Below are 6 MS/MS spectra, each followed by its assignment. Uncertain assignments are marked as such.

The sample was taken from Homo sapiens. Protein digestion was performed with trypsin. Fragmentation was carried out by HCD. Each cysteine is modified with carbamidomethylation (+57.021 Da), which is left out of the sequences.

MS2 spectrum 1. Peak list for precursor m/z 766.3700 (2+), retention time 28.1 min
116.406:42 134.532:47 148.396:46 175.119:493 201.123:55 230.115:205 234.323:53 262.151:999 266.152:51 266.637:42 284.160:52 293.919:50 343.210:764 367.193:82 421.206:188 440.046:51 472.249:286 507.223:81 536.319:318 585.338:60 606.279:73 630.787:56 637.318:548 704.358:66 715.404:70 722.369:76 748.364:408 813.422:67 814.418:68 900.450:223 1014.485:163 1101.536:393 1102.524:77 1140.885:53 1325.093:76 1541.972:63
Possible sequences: {"LSTQ(deam)SNSNNIEPAR": "85%", "LSTQSNSNNIEPAR via the M+1 peak": "10%"}
Deamidation and a 13C precursor both add about 1 Da.
Annotation (top candidate):
116.406 42 ?
134.532 47 ?
148.396 46 ?
175.119 493 y1
201.123 55 b2
230.115 205 ?
234.323 53 ?
262.151 999 ?
266.152 51 ?
266.637 42 ?
284.160 52 b3-H2O
293.919 50 ?
343.210 764 y3
367.193 82 ?
421.206 188 ?
440.046 51 ?
472.249 286 y4
507.223 81 ?
536.319 318 ?
585.338 60 y5
606.279 73 ?
630.787 56 ?
637.318 548 ?
704.358 66 ?
715.404 70 ?
722.369 76 ?
748.364 408 ?
813.422 67 y7
814.418 68 y7 M+1
900.450 223 y8
1014.485 163 y9
1101.536 393 y10
1102.524 77 ?
1140.885 53 ?
1325.093 76 ?
1541.972 63 ?

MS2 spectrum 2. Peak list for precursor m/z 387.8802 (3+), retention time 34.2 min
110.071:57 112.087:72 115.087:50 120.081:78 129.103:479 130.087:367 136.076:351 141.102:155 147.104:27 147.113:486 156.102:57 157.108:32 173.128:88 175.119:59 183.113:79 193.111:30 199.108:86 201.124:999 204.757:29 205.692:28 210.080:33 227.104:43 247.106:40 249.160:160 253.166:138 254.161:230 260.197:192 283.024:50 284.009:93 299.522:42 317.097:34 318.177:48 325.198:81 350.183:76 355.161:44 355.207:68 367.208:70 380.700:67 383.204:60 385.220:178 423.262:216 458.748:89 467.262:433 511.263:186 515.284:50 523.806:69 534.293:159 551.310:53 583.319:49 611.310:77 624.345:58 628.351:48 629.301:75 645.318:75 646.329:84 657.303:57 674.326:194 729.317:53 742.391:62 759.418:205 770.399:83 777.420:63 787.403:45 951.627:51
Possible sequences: {"DLRPEQYIK": "99%"}
Annotation:
110.071 57 ?
112.087 72 imm R-NH3
115.087 50 ?
120.081 78 ?
129.103 479 y1-H2O
130.087 367 y1-NH3
136.076 351 imm Y
141.102 155 ?
147.104 27 ?
147.113 486 y1
156.102 57 ?
157.108 32 ?
173.128 88 ?
175.119 59 ?
183.113 79 ?
193.111 30 b3^2
199.108 86 internal PE-CO
201.124 999 a2
204.757 29 ?
205.692 28 ?
210.080 33 ?
227.104 43 internal PE
247.106 40 ?
249.160 160 ?
253.166 138 ?
254.161 230 internal RP
260.197 192 y2
283.024 50 ?
284.009 93 ?
299.522 42 ?
317.097 34 ?
318.177 48 ?
325.198 81 ?
350.183 76 ?
355.161 44 internal PEQ
355.207 68 ?
367.208 70 b3-H2O
380.700 67 y6-NH3^2
383.204 60 internal RPE
385.220 178 b3
423.262 216 y3
458.748 89 y7-NH3^2
467.262 433 y7^2
511.263 186 internal RPEQ
515.284 50 y8-NH3^2
523.806 69 y8^2
534.293 159 y4-NH3
551.310 53 y4
583.319 49 a5
611.310 77 b5
624.345 58 ?
628.351 48 ?
629.301 75 ?
645.318 75 ?
646.329 84 ?
657.303 57 ?
674.326 194 ?
729.317 53 ?
742.391 62 ?
759.418 205 y6-H2O
770.399 83 ?
777.420 63 y6
787.403 45 ?
951.627 51 ?

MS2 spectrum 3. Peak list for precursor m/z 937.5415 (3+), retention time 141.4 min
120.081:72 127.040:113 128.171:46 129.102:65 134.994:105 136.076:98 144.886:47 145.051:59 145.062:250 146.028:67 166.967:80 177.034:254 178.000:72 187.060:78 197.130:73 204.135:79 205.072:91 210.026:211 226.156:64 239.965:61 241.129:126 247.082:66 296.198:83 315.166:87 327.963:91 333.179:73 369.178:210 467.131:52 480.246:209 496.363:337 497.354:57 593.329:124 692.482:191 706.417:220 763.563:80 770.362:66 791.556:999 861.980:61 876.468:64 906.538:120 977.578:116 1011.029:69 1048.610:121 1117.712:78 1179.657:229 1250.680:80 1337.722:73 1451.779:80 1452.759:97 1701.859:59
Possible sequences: {"RLLIPVVPGVDSLNSAMAASILLFEGK": "99%"}
Annotation:
120.081 72 imm F
127.040 113 ?
128.171 46 ?
129.102 65 y1-H2O
134.994 105 ?
136.076 98 ?
144.886 47 ?
145.051 59 ?
145.062 250 ?
146.028 67 ?
166.967 80 ?
177.034 254 ?
178.000 72 ?
187.060 78 ?
197.130 73 internal PV
204.135 79 y2
205.072 91 ?
210.026 211 ?
226.156 64 ?
239.965 61 ?
241.129 126 ?
247.082 66 ?
296.198 83 internal PVV
315.166 87 y3-H2O
327.963 91 ?
333.179 73 y3
369.178 210 internal PGVD
467.131 52 ?
480.246 209 y4
496.363 337 b4
497.354 57 ?
593.329 124 y5
692.482 191 b6
706.417 220 y6
763.563 80 a7
770.362 66 ?
791.556 999 b7
861.980 61 ?
876.468 64 ?
906.538 120 y8
977.578 116 y9
1011.029 69 ?
1048.610 121 y10
1117.712 78 ?
1179.657 229 y11
1250.680 80 y12
1337.722 73 y13
1451.779 80 y14
1452.759 97 ?
1701.859 59 ?

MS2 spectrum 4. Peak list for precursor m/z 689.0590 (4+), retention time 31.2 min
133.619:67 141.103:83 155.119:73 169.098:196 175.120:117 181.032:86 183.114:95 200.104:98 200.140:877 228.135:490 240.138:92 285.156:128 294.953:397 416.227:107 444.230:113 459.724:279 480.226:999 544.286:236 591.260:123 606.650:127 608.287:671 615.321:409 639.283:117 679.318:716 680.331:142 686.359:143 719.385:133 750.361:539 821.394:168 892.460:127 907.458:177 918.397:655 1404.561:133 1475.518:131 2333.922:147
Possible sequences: {"NLGFGGGSEENKEEGGASDPAAAQGM(ox)TR": "90%"}
Annotation:
133.619 67 ?
141.103 83 internal PA-CO
155.119 73 ?
169.098 196 internal PA
175.120 117 y1
181.032 86 ?
183.114 95 ?
200.104 98 internal AQ
200.140 877 a2
228.135 490 b2
240.138 92 internal PAA
285.156 128 b3
294.953 397 ?
416.227 107 y4-CH4SO
444.230 113 ?
459.724 279 y9^2
480.226 999 y4
544.286 236 y5-CH4SO
591.260 123 y5-NH3
606.650 127 ?
608.287 671 y5
615.321 409 y6-CH4SO
639.283 117 ?
679.318 716 y6
680.331 142 ?
686.359 143 y7-CH4SO
719.385 133 ?
750.361 539 y7
821.394 168 y8
892.460 127 ?
907.458 177 ?
918.397 655 b19^2
1404.561 133 ?
1475.518 131 ?
2333.922 147 ?

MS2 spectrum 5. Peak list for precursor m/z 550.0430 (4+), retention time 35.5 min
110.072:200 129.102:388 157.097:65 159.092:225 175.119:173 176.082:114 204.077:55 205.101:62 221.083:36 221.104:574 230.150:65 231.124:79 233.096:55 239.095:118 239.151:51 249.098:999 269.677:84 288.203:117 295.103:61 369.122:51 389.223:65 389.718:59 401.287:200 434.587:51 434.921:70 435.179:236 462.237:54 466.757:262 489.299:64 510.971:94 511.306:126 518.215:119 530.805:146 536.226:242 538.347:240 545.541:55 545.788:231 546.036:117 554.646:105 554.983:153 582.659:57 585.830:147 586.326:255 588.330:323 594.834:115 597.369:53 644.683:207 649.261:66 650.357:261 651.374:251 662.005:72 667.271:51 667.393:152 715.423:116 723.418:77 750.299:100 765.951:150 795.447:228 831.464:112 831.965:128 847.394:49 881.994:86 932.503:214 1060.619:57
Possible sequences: {"(pyro)-QHWTMTKIQKHQEHILR": "99%"}
Annotation:
110.072 200 imm H
129.102 388 ?
157.097 65 ?
159.092 225 imm W
175.119 173 y1
176.082 114 ?
204.077 55 ?
205.101 62 internal TM-CO
221.083 36 ?
221.104 574 a2
230.150 65 internal TK
231.124 79 ?
233.096 55 internal TM
239.095 118 ?
239.151 51 ?
249.098 999 b2
269.677 84 y4^2
288.203 117 y2
295.103 61 ?
369.122 51 ?
389.223 65 y6-H2O^2
389.718 59 y6-NH3^2
401.287 200 y3
434.587 51 y10^3
434.921 70 y10^3 M+1
435.179 236 b3
462.237 54 internal TMTK
466.757 262 y7^2
489.299 64 ?
510.971 94 y12^3
511.306 126 y12^3 M+1
518.215 119 b4-H2O
530.805 146 y8^2
536.226 242 b4
538.347 240 y4
545.541 55 p-H2O^4
545.788 231 p-NH3^4
546.036 117 p-NH3^4 M+1
554.646 105 y13^3
554.983 153 y13^3 M+1
582.659 57 ?
585.830 147 y9-H2O^2
586.326 255 y9-NH3^2
588.330 323 y14^3
594.834 115 y9^2
597.369 53 ?
644.683 207 ?
649.261 66 b5-H2O
650.357 261 y15^3
651.374 251 y10^2
662.005 72 ?
667.271 51 b5
667.393 152 y5
715.423 116 y11^2
723.418 77 ?
750.299 100 b6-H2O
765.951 150 y12^2
795.447 228 y6
831.464 112 y13^2
831.965 128 y13^2 M+1
847.394 49 ?
881.994 86 y14^2
932.503 214 y7
1060.619 57 ?

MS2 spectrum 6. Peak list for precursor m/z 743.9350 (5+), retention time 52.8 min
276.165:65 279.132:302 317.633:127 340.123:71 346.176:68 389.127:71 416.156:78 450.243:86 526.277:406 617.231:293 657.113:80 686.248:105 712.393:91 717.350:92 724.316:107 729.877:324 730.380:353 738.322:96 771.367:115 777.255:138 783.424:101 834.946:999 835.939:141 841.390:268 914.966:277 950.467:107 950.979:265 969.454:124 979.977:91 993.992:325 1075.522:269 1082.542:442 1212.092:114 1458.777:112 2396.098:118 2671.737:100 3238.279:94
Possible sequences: {"SDHYNCVSSGGQCLYSACPIFTKIQGTCYRGK via the M+1 peak": "60%", "SDHYNCVSSGGQ(deam)CLYSACPIFTKIQGTCYRGK": "25%"}
Deamidation and a 13C precursor both add about 1 Da.
Annotation (top candidate):
276.165 65 ?
279.132 302 ?
317.633 127 ?
340.123 71 b3
346.176 68 ?
389.127 71 ?
416.156 78 internal DHY
450.243 86 ?
526.277 406 ?
617.231 293 b5
657.113 80 ?
686.248 105 ?
712.393 91 ?
717.350 92 y18^3
724.316 107 ?
729.877 324 y12^2
730.380 353 y12^2 M+1
738.322 96 ?
771.367 115 ?
777.255 138 b6
783.424 101 ?
834.946 999 y14^2
835.939 141 ?
841.390 268 y7
914.966 277 y15^2
950.467 107 y16^2
950.979 265 ?
969.454 124 y8
979.977 91 ?
993.992 325 y17^2
1075.522 269 y18^2
1082.542 442 y9
1212.092 114 y20^2
1458.777 112 y12
2396.098 118 ?
2671.737 100 ?
3238.279 94 ?